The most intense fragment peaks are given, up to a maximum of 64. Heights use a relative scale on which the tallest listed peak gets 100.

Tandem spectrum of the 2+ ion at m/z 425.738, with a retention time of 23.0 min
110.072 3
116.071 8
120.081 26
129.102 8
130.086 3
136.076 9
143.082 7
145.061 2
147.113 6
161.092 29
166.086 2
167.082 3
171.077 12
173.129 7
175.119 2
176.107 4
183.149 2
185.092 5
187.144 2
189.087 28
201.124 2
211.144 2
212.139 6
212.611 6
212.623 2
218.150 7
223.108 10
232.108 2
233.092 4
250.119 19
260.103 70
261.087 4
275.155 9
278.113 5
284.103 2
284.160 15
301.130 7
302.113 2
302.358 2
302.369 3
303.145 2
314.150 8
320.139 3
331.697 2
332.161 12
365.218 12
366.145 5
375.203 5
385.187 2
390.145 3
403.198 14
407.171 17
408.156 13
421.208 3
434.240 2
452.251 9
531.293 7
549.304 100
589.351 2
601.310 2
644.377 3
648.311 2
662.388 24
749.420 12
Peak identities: 147.11 (y1), 218.15 (y2), 365.22 (y3), 452.25 (y4), 549.30 (y5), 275.16 (y5^2), 662.39 (y6), 331.70 (y6^2), 749.42 (y7), 189.09 (b2), 129.10 (y1-H2O), 130.09 (y1-NH3), 201.12 (y2-NH3), 434.24 (y4-H2O), 531.29 (y5-H2O), 644.38 (y6-H2O), 171.08 (b2-H2O), 284.16 (b3-H2O), 161.09 (a2), 167.08 (PS-H2O internal), 183.15 (LP-CO internal), 185.09 (PS internal), 211.14 (LP internal), 314.15 (PSF-H2O internal), 332.16 (PSF internal), 403.20 (PSFA internal), 120.08 (immonium F)
First choice: TSLPSFAK
Match probability: 0.99
Also possible: nothing close
Modified residues: none
Chemical formula: C39H63N9O12
Monoisotopic mass: 849.4596 Da
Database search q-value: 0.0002
Measured neutral mass: 849.461 Da
Termini: one end was not made by the enzyme
Order taken from the database: none

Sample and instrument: Sample species: Legionella pneumophila. Digestion enzyme: trypsin. These are HCD spectra acquired on Q Exactive.